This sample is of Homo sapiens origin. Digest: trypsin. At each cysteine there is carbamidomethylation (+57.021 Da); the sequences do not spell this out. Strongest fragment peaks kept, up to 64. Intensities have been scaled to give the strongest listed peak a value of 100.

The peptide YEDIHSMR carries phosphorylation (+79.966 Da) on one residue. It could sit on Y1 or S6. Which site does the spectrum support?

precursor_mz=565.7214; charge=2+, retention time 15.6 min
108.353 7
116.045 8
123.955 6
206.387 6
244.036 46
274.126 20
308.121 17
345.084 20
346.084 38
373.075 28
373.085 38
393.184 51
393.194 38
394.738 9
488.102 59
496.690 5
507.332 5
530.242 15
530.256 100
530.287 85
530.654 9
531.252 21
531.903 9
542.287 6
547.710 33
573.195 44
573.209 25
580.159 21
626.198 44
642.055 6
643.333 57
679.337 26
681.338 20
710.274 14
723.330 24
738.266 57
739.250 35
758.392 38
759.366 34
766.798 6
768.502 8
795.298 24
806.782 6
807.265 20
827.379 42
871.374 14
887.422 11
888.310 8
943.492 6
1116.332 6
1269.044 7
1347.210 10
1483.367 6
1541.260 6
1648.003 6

The site that agrees with b3 at 488.102, y4 at 530.256 and y5 at 643.333 is Y1 and not S6. So it is Y1: Y[Phospho]EDIHSMR.

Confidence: 0.99
Ions assigned: a2 = 345.08; b2 = 373.08; y3 = 393.19; b3 = 488.10; y4 = 530.26; y5 = 643.33; b6-H2O = 807.27; y7 = 887.42